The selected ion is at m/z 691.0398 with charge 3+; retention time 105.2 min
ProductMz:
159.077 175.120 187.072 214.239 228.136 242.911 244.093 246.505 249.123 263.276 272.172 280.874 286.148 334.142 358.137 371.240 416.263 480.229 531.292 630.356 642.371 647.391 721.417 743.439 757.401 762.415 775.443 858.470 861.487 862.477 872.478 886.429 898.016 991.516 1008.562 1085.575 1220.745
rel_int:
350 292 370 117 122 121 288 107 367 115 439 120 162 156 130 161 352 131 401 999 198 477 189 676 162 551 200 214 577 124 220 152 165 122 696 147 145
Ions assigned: y5 630.356; y6 743.439; b14-NH3²⁺ 762.415; y4 531.292; y3 416.263; b2 159.077; y1 175.120; int(NE) 244.093; y7 872.478; b8 858.470; b6 642.371; b7 757.401; y2-NH3 286.148; b10 1085.575; int(NNE) 358.137; int(LN) 228.136
Proposed peptide: SAIKELDTLNNEIVDLQR, 0.99
Calculated monoisotopic mass: 2070.0957 Da
Precursor error: +0.9 ppm
Intensity explained: 51%
Bonds covered: 11 of 17

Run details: Organism(s): Mus musculus. Enzyme used for proteolysis: trypsin. Note that the data were acquired on Orbitrap Exploris 480 with HCD fragmentation.